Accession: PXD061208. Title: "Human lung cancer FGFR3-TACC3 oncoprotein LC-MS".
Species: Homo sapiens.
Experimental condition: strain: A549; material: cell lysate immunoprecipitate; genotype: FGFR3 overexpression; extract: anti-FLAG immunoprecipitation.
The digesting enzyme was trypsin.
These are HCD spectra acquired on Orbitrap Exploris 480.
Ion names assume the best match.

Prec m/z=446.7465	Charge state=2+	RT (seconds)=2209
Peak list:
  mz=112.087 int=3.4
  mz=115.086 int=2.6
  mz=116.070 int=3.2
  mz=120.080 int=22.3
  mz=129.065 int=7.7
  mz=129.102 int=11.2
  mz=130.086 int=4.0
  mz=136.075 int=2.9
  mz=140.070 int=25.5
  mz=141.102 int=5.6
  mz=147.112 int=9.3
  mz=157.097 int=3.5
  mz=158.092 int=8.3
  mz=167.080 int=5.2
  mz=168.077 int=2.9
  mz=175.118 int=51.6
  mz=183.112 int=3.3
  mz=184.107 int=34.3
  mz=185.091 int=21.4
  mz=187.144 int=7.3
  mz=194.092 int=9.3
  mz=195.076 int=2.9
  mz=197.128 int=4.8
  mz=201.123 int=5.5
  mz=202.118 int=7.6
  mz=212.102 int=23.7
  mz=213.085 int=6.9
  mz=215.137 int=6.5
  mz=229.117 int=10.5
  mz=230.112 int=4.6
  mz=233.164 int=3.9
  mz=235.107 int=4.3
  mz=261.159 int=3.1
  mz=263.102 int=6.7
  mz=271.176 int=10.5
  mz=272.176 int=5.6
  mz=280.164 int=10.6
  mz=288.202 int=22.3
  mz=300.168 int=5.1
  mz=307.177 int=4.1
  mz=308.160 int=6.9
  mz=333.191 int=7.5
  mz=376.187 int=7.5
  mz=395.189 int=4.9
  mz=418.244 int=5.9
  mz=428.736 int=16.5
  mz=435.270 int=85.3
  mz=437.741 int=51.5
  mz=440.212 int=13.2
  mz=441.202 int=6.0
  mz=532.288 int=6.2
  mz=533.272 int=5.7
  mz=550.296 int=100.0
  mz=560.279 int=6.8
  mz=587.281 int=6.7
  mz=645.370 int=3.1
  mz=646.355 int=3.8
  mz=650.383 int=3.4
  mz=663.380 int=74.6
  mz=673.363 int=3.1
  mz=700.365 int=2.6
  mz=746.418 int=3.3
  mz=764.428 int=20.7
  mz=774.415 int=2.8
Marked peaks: {"112.09": "immonium R-NH3", "120.08": "immonium F", "158.09": "y(1)-NH3", "175.12": "y(1)", "187.14": "int(TL-CO)", "197.13": "int(TL-H2O)", "201.12": "int(LD-CO)", "202.12": "a(2)", "212.10": "b(2)-H2O", "213.09": "b(2)-NH3", "215.14": "int(TL)", "229.12": "int(LD)", "230.11": "b(2)", "233.16": "int(FL-CO)", "235.11": "int(DF-CO)", "261.16": "int(FL)", "263.10": "int(DF)", "271.18": "y(2)-NH3", "288.20": "y(2)", "376.19": "int(LDF)", "418.24": "y(3)-NH3", "435.27": "y(3)", "437.74": "precursor-H2O^2", "440.21": "b(4)-H2O", "532.29": "y(4)-H2O", "533.27": "y(4)-NH3", "550.30": "y(4)", "587.28": "b(5)-H2O", "645.37": "y(5)-H2O", "646.36": "y(5)-NH3", "663.38": "y(5)", "700.37": "b(6)-H2O", "746.42": "y(6)-H2O", "764.43": "y(6)"}
First choice: QTLDFLR
ID confidence: confident
Modified residues: none; Precursor error: -3.3 ppm; Explained intensity: 72%; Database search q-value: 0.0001; Protein: Nipped-B-like protein (NIPBL, Q6KC79); Neutral mass: 891.478 Da; Residues the ladder does not order: none